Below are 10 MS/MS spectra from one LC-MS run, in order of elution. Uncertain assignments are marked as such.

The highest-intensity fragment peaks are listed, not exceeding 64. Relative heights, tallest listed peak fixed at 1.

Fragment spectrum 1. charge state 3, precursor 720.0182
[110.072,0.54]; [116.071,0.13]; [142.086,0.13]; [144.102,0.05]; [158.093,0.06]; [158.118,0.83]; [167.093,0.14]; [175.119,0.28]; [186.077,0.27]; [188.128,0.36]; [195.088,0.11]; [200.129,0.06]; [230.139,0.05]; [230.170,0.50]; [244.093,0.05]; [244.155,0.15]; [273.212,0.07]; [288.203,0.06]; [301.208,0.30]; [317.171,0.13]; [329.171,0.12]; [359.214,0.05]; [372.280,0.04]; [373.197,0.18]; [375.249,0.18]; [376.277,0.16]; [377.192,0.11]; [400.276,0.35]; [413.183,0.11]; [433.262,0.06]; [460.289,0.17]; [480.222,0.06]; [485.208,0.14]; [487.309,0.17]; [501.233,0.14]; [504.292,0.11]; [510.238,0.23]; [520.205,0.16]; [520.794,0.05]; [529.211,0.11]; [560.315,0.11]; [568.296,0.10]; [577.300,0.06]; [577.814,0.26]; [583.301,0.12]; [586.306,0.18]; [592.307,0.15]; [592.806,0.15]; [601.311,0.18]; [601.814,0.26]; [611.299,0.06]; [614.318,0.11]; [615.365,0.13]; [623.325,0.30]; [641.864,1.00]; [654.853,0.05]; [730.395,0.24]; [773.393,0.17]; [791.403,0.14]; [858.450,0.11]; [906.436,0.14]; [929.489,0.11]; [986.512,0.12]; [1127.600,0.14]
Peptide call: [+229.1629]-AVSQDQAGHEDW[+15.9949]EVVSR (fair)
Explained peaks:
175.12 y1
460.29 y4
791.40 y6
906.44 y7
301.21 b1
400.28 b2
487.31 b3
615.37 b4
730.40 b5
858.45 b6
929.49 b7
986.51 b8
158.09 y1-NH3
773.39 y6-H2O
273.21 a1
372.28 a2
110.07 imm(H)
230.17 intact tag

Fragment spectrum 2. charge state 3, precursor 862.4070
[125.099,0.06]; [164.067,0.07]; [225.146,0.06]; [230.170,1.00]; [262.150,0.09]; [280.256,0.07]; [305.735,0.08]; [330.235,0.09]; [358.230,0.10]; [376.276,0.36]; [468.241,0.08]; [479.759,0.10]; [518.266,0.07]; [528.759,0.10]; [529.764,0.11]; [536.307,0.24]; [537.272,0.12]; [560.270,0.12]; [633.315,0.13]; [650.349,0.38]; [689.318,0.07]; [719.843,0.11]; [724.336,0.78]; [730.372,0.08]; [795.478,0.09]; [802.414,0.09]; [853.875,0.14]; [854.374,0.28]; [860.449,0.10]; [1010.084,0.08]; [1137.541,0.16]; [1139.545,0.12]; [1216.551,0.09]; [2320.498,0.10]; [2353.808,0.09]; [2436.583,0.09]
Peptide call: [+229.1629]-QC[+57.0215]NGIRDC[+57.0215]VDGSDEVNC[+57.0215]K[+229.1629] selected as M+1 (firm)
Molecular formula: C96[13C]8H172N30[15N]2O38S3; Monoisotopic mass: 2583.1882 Da; Bonds covered: 11 of 17; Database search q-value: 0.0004; Organism: Mus musculus
Explained peaks:
376.28 y1
536.31 y2
650.35 y3
1137.54 y8
358.23 b1
518.27 b2
689.32 b4
802.41 b5
479.76 b6++
537.27 b7++
724.34 b10++
853.88 b13++
860.45 y5-H2O
560.27 y8-H2O++
528.76 b7-NH3++
1216.55 b8-NH3
330.24 a1
230.17 intact tag
854.37 b13++ M+1

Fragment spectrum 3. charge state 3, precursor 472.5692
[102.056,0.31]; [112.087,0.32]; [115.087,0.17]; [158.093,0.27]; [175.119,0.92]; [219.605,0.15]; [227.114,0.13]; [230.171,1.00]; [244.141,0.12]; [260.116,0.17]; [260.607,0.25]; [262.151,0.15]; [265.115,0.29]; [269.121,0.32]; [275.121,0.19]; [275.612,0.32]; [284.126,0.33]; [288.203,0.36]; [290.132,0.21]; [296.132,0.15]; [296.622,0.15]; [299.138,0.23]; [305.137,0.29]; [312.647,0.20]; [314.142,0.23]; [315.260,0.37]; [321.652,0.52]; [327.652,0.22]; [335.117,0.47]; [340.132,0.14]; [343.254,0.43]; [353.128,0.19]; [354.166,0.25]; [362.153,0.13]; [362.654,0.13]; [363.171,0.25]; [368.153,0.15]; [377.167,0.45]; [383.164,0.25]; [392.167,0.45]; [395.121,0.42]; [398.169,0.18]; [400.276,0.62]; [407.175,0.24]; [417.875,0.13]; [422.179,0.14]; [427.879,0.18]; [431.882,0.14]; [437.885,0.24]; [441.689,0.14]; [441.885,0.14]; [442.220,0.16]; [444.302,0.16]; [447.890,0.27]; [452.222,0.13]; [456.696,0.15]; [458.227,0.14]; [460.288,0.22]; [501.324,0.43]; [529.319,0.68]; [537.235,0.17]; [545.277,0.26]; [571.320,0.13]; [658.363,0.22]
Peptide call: [+229.1629]-ITESEEVVSR, carrying a calcium ion in place of two protons (+37.947 Da) at an undetermined site (good)
Organism: Mus musculus
Explained peaks:
175.12 y1
262.15 y2
460.29 y4
314.14 y5++
422.18 y7++
343.25 b1
444.30 b2
158.09 y1-NH3
244.14 y2-H2O
305.14 y5-H2O++
315.26 a1
102.06 imm(E)
112.09 imm(R-NH3)
230.17 intact tag

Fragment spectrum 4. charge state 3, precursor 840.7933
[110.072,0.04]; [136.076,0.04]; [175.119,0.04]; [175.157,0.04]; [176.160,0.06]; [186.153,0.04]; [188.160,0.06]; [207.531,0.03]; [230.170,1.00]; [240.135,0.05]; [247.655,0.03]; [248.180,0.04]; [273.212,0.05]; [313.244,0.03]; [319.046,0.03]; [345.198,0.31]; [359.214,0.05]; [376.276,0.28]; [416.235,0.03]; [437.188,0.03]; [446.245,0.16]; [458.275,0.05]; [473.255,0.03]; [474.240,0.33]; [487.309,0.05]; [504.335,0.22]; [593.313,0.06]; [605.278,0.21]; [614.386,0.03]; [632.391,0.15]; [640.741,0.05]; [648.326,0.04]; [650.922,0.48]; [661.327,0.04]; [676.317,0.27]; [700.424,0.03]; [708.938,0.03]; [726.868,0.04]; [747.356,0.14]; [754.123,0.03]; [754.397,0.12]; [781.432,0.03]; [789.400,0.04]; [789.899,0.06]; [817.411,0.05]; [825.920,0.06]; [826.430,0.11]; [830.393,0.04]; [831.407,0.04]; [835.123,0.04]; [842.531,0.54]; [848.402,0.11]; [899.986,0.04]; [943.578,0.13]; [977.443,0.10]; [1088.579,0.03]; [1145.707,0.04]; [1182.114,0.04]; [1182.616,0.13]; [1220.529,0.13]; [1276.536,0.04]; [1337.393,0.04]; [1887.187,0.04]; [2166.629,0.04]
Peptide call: [+229.1629]-DQ[+0.9840]MAATEQDK[+229.1629]TPLQQK[+229.1629] (firm)
Molecular formula: C99[13C]12H185N24[15N]3O36S; Monoisotopic mass: 2519.3510 Da; Precursor mass error: +2.8 ppm; Bonds covered: 13 of 15; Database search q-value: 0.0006; Organism: Mus musculus
Explained peaks:
376.28 y1
504.34 y2
632.39 y3
842.53 y5
943.58 y6
650.92 y7++
1088.58 y15++
345.20 b1
474.24 b2
605.28 b3
676.32 b4
747.36 b5
848.40 b6
977.44 b7
1220.53 b9
789.40 b10++
487.31 y2-NH3
614.39 y3-H2O
830.39 b6-H2O
831.41 b11-NH3++
446.25 a2
648.33 a4
835.12 p-NH3+++
230.17 intact tag
789.90 b10++ M+1

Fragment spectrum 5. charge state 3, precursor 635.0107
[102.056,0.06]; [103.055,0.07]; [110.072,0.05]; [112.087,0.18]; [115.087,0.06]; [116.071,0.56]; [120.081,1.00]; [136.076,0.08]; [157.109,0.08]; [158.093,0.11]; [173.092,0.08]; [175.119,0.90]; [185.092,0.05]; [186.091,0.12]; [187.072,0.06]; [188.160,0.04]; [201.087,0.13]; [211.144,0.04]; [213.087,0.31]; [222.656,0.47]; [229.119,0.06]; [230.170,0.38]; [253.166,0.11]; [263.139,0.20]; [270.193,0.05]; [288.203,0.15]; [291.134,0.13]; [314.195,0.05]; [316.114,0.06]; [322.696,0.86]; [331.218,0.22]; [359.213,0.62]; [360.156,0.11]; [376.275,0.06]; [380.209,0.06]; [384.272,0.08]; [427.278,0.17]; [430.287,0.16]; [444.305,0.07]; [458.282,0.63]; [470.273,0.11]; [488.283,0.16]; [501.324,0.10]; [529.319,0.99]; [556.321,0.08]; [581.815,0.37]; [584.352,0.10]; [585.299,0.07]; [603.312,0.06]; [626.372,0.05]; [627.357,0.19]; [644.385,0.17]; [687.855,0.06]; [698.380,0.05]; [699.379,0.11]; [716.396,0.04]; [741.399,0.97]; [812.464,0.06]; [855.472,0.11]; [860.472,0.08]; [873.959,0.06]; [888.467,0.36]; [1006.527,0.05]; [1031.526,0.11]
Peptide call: [+229.1629]-EVAPDFE[+14.0157]LDAELRR (good)
Molecular formula: C81[13C]4H136N21[15N]O27; Monoisotopic mass: 1902.0050 Da; Precursor mass error: +2.8 ppm; Bonds covered: 12 of 13; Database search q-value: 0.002; Organism: Mus musculus
Explained peaks:
175.12 y1
331.22 y2
444.31 y3
222.66 y3++
644.39 y5
322.70 y5++
380.21 y6++
581.82 y9++
687.86 y11++
359.21 b1
458.28 b2
529.32 b3
626.37 b4
741.40 b5
888.47 b6
1031.53 b7
157.11 y1-H2O
158.09 y1-NH3
314.20 y2-NH3
427.28 y3-NH3
556.32 y4-NH3
627.36 y5-NH3
855.47 y7-NH3
430.29 a2
501.32 a3
860.47 a6
173.09 int(AE-CO)
185.09 int(PD-CO)
187.07 int(DA)
201.09 int(AE)
213.09 int(PD)
229.12 int(LD)
263.14 int(FE[+14.0157]-CO)
270.19 int(LR)
291.13 int(FE[+14.0157])
316.11 int(DAE)
360.16 int(PDF)
470.27 int(AELR)
102.06 imm(E)
112.09 imm(R-NH3)
120.08 imm(F)
230.17 intact tag

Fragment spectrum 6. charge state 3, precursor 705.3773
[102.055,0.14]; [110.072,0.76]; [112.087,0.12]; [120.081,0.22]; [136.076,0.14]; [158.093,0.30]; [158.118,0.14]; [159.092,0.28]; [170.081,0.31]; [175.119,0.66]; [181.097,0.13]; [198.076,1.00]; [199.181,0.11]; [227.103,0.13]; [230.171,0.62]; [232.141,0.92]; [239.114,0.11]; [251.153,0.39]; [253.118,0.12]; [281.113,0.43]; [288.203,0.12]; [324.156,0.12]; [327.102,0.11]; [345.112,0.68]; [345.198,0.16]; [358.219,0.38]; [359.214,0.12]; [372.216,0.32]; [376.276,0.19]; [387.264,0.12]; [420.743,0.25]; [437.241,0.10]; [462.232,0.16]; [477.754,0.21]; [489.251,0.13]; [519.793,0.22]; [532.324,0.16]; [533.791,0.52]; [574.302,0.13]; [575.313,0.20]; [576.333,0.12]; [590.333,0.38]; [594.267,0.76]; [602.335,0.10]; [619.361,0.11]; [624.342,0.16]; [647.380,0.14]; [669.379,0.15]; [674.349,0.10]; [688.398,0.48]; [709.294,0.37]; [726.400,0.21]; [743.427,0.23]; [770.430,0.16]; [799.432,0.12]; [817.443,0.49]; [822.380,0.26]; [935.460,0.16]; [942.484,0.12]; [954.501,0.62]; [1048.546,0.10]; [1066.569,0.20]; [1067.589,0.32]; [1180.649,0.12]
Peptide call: [+229.1629]-DRLEPPELILDANM[+31.9898]AR (good)
Molecular formula: C87[13C]4H153N24[15N]O30S; Monoisotopic mass: 2113.1040 Da; Precursor mass error: +2.8 ppm; Bonds covered: 10 of 15; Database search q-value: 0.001; Organism: Mus musculus
Explained peaks:
175.12 y1
594.27 y5
709.29 y6
822.38 y7
935.46 y8
1048.55 y9
345.20 b1
251.15 b2++
743.43 b4
372.22 b4++
420.74 b5++
1066.57 b7
533.79 b7++
590.33 b8++
158.09 y1-NH3
726.40 b4-NH3
324.16 int(EPP)
437.24 int(LEPP)
102.06 imm(E)
112.09 imm(R-NH3)
230.17 intact tag

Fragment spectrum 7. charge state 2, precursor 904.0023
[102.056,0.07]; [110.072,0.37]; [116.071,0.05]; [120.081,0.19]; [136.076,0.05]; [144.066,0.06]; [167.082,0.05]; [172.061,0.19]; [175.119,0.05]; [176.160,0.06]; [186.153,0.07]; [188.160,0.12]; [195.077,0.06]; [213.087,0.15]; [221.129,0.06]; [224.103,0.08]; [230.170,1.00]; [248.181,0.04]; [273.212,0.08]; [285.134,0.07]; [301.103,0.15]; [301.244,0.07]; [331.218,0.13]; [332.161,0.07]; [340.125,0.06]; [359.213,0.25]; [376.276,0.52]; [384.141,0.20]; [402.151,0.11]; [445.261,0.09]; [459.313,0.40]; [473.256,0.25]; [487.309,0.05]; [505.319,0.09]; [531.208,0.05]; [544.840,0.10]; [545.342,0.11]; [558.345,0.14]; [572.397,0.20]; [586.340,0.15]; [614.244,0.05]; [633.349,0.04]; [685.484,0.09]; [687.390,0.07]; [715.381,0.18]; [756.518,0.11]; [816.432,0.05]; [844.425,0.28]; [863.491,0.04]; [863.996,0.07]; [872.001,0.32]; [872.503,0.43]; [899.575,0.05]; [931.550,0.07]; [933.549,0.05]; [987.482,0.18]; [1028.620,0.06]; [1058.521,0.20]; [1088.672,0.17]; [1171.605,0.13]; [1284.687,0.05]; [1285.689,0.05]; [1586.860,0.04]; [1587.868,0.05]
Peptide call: [+229.1629]-ENLEEE[+14.0157]AIIM[+15.9949]K[+229.1629] (fair) / [+229.1629]-ENLEE[+14.0157]EAIIM[+15.9949]K[+229.1629] (speculative)
The doubt is over which residue is modified.
Organism: Mus musculus
Explained peaks for the leading candidate:
376.28 y1
359.21 b1
473.26 b2
586.34 b3
715.38 b4
844.43 b5
987.48 b6
1058.52 b7
1171.61 b8
1284.69 b9
459.31 y2-CH4SO
572.40 y3-CH4SO
685.48 y4-CH4SO
756.52 y5-CH4SO
899.58 y6-CH4SO
1028.62 y7-CH4SO
331.22 a1
445.26 a2
558.35 a3
687.39 a4
816.43 a5
872.00 p-CH4SO++
384.14 int(EEE[+14.0157]-H2O)
402.15 int(EEE[+14.0157])
102.06 imm(E)
230.17 intact tag
872.50 p-CH4SO++ M+1
1285.69 b9 M+1

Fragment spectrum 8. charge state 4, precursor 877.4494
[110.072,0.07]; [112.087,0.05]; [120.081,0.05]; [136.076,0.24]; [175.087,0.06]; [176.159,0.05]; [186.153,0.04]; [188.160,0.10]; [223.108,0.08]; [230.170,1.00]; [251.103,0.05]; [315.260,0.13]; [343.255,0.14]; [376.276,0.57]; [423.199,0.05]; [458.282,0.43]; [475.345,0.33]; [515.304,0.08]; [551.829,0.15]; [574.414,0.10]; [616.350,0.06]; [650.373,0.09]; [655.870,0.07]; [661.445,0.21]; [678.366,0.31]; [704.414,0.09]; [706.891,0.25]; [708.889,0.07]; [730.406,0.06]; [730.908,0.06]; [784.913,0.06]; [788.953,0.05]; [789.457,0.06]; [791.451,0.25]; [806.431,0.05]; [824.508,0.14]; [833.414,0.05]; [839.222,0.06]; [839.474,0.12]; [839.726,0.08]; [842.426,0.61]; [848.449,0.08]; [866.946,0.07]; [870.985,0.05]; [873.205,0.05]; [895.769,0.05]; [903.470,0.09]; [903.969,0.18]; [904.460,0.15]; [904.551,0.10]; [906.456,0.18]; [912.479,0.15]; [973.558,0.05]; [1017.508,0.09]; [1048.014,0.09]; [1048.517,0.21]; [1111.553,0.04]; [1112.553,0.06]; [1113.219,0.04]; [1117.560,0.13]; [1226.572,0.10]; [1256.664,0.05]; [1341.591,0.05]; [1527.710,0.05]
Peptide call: [+229.1629]-IDGYIISYREEDQPADRW[+15.9949]TEYSVVK[+229.1629] (fair)
Explained peaks:
376.28 y1
475.35 y2
574.41 y3
661.45 y4
824.51 y5
1256.66 y8
706.89 y9++
848.45 y12++
912.48 y13++
343.26 b1
458.28 b2
515.30 b3
678.37 b4
791.45 b5
655.87 b9++
784.91 b11++
842.43 b12++
906.46 b13++
1048.01 b16++
903.47 y13-H2O++
903.97 y13-NH3++
973.56 b7-H2O
833.41 b12-H2O++
1117.56 b17-NH3++
315.26 a1
650.37 a4
223.11 int(SY-CO)
251.10 int(SY)
112.09 imm(R-NH3)
136.08 imm(Y)
230.17 intact tag
1048.52 b16++ M+1

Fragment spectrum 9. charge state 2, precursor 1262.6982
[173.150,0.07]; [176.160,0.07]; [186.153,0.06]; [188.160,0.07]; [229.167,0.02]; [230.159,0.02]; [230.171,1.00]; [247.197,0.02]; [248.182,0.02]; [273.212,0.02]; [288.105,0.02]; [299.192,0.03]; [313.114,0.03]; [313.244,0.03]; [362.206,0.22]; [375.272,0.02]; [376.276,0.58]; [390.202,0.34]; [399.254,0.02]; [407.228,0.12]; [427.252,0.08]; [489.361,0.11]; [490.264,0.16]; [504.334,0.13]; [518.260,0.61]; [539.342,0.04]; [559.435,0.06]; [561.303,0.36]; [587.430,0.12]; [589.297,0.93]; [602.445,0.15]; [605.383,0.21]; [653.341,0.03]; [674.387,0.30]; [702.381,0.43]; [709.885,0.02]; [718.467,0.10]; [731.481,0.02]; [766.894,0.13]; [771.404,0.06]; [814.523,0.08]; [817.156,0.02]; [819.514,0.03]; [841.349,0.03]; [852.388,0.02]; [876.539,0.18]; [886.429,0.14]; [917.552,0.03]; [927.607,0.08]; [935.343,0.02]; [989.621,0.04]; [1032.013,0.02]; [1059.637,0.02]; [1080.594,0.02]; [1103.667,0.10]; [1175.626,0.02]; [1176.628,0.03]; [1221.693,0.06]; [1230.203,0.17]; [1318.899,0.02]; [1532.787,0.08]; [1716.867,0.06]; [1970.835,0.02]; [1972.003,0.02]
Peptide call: [+229.1629]-K[+229.1629]GSGEEEEIDIM[+15.9949]ELLK[+229.1629] selected as M+1 (firm)
Molecular formula: C101[13C]12H190N21[15N]3O37S; Monoisotopic mass: 2522.3758 Da; Bonds covered: 8 of 15; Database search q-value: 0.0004; Organism: Mus musculus
Explained peaks:
376.28 y1
489.36 y2
602.45 y3
587.43 b1
731.48 b3
917.55 b5
1175.63 b7
1532.79 b10
766.89 b10++
814.52 y5-CH4SO
927.61 y6-CH4SO
559.44 a1
1230.20 p-CH4SO++
230.17 intact tag
1176.63 b7 M+1

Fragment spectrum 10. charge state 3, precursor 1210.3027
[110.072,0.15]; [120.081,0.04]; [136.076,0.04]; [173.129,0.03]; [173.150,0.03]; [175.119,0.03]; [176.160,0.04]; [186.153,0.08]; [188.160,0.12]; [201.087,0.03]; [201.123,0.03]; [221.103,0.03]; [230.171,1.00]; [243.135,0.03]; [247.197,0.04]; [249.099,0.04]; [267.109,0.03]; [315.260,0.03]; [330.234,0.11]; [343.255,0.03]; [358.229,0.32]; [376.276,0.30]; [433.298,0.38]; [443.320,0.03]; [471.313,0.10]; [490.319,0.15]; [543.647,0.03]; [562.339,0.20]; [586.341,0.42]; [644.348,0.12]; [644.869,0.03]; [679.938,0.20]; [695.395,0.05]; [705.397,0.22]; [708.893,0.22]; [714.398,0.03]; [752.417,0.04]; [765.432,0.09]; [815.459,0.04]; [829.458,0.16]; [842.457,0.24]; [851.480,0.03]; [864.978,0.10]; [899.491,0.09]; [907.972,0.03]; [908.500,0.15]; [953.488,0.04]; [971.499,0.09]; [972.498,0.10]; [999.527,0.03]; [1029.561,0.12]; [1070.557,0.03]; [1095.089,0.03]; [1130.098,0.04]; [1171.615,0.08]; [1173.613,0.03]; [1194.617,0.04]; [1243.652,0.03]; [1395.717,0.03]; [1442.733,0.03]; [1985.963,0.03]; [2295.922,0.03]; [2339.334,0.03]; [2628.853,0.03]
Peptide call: [+229.1629]-QIDQEK[+229.1629]SELQASLEEAEASLEHE[+14.0157]EGK[+229.1629] (good)
Molecular formula: C146[13C]12H257N36[15N]3O57; Monoisotopic mass: 3627.8724 Da; Precursor mass error: +3.8 ppm; Bonds covered: 18 of 25; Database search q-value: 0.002; Organism: Mus musculus
Explained peaks:
376.28 y1
433.30 y2
562.34 y3
705.40 y4
842.46 y5
971.50 y6
1171.62 y8
1442.73 y11
358.23 b1
471.31 b2
586.34 b3
714.40 b4
708.89 b8++
765.43 b9++
829.46 b10++
864.98 b11++
908.50 b12++
1029.56 b14++
953.49 y6-H2O
899.49 b12-H2O++
330.23 a1
443.32 a2
173.13 int(SL-CO)
201.09 int(EA)
201.12 int(SL)
243.14 int(EL)
249.10 int(EH-H2O)
267.11 int(EH)
110.07 imm(H)
230.17 intact tag
972.50 y6 M+1

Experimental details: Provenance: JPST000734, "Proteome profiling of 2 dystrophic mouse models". Species sampled: Mus musculus. Experimental condition: strain: C57BL/6 background; material: tibialis anterior muscle; health: mixed: healthy and Duchenne muscular dystrophy models; time: 80 weeks of age; multiplexed genotypes: wild type, mdx, mdx52 (3 mice each); fraction: IEF fraction 32. Proteins were cut into peptides with trypsin. Mass spectrometer Q Exactive, fragmentation HCD.